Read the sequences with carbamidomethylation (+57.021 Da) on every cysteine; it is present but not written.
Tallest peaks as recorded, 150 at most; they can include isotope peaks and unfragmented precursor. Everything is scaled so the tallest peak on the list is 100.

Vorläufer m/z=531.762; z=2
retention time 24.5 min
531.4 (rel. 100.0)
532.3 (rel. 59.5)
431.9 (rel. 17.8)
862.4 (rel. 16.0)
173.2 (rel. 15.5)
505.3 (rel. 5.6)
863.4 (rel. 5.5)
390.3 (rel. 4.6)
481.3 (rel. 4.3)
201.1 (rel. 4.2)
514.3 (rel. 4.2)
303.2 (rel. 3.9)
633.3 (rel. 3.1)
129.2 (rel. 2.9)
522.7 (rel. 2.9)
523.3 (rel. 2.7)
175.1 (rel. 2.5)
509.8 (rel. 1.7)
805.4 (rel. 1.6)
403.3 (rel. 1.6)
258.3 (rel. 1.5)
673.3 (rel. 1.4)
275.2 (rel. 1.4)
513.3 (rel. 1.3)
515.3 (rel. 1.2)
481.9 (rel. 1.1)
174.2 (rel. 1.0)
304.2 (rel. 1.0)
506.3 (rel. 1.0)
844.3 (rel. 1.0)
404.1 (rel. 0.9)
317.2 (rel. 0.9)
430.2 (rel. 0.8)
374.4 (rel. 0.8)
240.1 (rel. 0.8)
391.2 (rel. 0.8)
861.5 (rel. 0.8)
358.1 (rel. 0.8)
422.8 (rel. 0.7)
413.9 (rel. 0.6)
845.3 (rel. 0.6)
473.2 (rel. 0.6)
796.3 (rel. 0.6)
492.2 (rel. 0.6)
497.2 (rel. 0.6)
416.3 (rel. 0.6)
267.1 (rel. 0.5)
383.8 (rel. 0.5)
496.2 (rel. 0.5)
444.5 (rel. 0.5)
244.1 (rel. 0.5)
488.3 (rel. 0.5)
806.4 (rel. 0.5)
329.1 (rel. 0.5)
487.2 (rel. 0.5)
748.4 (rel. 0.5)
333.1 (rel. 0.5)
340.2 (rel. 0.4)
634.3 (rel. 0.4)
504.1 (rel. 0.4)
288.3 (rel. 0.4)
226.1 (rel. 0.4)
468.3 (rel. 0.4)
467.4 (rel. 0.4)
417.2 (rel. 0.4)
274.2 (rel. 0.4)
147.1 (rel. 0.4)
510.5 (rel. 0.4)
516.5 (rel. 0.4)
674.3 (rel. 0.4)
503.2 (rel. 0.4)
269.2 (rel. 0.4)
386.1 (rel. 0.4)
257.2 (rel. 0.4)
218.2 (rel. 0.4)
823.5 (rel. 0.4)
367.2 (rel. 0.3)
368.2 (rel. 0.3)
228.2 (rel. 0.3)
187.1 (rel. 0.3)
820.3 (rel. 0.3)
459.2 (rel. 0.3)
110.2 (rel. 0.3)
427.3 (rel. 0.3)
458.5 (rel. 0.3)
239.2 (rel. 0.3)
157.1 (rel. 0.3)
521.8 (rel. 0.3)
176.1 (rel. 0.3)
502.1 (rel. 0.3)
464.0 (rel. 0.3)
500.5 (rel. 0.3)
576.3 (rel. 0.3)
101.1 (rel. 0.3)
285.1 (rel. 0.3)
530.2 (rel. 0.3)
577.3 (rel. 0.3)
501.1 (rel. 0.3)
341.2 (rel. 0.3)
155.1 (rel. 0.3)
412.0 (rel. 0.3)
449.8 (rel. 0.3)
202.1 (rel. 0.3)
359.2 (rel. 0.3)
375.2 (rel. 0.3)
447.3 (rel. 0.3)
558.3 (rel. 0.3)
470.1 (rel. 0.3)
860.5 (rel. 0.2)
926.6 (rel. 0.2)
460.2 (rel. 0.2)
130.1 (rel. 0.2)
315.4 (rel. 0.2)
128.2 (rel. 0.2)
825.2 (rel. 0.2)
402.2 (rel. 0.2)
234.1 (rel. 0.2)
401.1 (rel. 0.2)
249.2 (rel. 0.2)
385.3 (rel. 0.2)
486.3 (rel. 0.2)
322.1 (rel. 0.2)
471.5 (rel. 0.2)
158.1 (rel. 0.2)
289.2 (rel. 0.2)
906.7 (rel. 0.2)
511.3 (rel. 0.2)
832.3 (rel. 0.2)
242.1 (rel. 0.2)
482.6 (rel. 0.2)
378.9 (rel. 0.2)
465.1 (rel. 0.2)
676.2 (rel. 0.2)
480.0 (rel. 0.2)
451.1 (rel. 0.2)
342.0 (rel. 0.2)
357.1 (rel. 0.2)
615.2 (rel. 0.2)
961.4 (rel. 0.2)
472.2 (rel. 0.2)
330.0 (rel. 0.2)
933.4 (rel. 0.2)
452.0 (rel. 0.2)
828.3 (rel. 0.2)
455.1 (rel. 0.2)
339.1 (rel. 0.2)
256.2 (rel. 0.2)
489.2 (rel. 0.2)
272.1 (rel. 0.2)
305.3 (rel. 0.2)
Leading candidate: TVGGDKN[Deamidated]GGTR 0.99
Monoisotopic mass: 1061.5102 Da; Share of listed intensity explained: 31%; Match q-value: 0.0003; From protein: Large ribosomal subunit protein eL6 (Rpl6, P47911); Species: Mus musculus
Fragment annotation: y1 +R (175.1) | y3 +GT (333.1) | y4 +G (390.3) | y5 +N[Deamidated] (505.3) | y6 +K (633.3) | y7 +D (748.4) | y8 +G (805.4) | y8(2+) (403.3) | y9 +G (862.4) | y9(2+) (431.9) | y10(2+) +V (481.3) | b2 +TV (201.1) | b3 +G (258.3) | b5 +GD (430.2) | b7 +KN[Deamidated] (673.3) | y5-18 (487.2) | y5-17 (488.3) | y9-18 (844.3) | b3-18 (240.1) | a2 (173.2) | prec-18(2+) (522.7) | y4 iso1 (391.2) | y5-17 iso1 (489.2) | y5 iso1 (506.3) | y6 iso1 (634.3) | b7 iso1 (674.3) | y8 iso1 (806.4) | y9-18 iso1 (845.3) | y9 iso1 (863.4)

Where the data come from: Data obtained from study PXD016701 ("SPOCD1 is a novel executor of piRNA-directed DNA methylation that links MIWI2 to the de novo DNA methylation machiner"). Organism of origin: Mus musculus. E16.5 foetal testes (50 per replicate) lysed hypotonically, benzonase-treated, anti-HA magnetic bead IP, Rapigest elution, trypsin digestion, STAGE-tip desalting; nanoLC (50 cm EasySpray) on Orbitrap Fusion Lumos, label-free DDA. Sample details: material: foetal testis; time: embryonic day 16.5; genotype: wild type; treatment: benzonase; extract: anti-HA immunoprecipitation. Peptides were generated by digestion with trypsin. Spectra were acquired by HCD fragmentation; the instrument was Orbitrap Fusion Lumos. Fragments were measured at unit resolution, so match them within 0.5 m/z.